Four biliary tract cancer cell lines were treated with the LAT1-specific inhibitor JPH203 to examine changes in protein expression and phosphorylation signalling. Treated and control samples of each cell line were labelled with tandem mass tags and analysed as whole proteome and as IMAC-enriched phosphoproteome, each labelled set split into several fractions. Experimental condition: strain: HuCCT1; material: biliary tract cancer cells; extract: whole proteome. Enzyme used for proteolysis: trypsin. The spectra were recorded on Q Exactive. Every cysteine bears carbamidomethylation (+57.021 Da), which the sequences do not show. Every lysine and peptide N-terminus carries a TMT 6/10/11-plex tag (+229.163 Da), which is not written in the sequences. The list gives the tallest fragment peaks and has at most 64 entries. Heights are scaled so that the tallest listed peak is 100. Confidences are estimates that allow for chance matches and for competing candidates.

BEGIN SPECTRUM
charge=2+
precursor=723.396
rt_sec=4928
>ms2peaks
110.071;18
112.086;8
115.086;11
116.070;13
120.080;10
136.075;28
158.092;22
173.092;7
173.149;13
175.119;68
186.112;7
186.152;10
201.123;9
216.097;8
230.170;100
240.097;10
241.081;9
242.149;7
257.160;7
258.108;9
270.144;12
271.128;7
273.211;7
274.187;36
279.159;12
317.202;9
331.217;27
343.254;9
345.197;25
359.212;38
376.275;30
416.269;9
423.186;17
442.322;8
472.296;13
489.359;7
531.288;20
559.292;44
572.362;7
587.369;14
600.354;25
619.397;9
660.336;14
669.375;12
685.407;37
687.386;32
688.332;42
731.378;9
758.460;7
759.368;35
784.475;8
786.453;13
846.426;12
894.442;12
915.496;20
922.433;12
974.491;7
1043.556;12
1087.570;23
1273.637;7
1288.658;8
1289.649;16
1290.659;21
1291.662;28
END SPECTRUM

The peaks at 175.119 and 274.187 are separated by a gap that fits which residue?
A gap of 99.068 fits valine (V), residue mass 99.068.

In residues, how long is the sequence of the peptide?
The peptide is 10 residues long.

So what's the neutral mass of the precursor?
In daltons, 1444.777, from (m/z − 1.00728) × 2.

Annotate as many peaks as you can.
y1 at 175.119, y2 at 274.187, y4 at 531.288, y5 at 660.336, y7 at 846.426, y8 at 974.491, y9 at 1087.570, b1 at 359.212, b2 at 472.296, b3 at 600.354, b4 at 687.386, b5 at 786.453, b6 at 915.496, b7 at 1043.556, y1-NH3 at 158.092, y2-NH3 at 257.160, b4-H2O at 669.375, a1 at 331.217, a3 at 572.362, a5 at 758.460, immonium R-NH3 at 112.086, intact tag at 230.170

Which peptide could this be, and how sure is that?
ELQSVEQEVR - 99%

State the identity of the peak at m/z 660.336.
The peak at m/z 660.336 is the ion y5, which here means the last 5 residues (EQEVR), charge 1+.

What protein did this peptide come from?
FAST kinase domain-containing protein 4 (TBRG4, Q969Z0), residues 164 to 173.